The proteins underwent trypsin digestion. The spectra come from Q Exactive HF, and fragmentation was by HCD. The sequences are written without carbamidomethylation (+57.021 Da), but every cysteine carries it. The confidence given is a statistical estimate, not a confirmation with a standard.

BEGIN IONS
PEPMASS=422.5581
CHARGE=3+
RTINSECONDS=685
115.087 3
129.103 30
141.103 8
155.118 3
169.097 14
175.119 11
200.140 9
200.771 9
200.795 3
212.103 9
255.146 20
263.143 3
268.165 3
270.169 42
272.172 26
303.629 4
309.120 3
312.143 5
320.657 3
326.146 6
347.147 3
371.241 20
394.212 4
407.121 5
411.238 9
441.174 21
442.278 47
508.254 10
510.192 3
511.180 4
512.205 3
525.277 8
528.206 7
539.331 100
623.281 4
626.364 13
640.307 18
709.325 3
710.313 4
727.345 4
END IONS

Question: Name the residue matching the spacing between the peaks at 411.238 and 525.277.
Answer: The separation is 114.039, consistent with asparagine (N) at residue mass 114.043.

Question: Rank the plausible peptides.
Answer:
* KAPNNDSPAVPR (0.99)

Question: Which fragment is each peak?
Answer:
ion	m/z
int AP-CO	141.10
int AP	169.10
y1+	175.12
b2+	200.14
int PN	212.10
y2-NH3+	255.15
b5++	263.14
int PAV	268.17
y5++	270.17
y2+	272.17
b6-NH3++	312.14
b6++	320.66
int PNN	326.15
y3+	371.24
b4-NH3+	394.21
b4+	411.24
int PNND	441.17
y4+	442.28
b5-NH3+	508.25
b5+	525.28
int PNNDS	528.21
y5+	539.33
b6-NH3+	623.28
y6+	626.36
b6+	640.31
b7-H2O+	709.33
b7-NH3+	710.31
b7+	727.35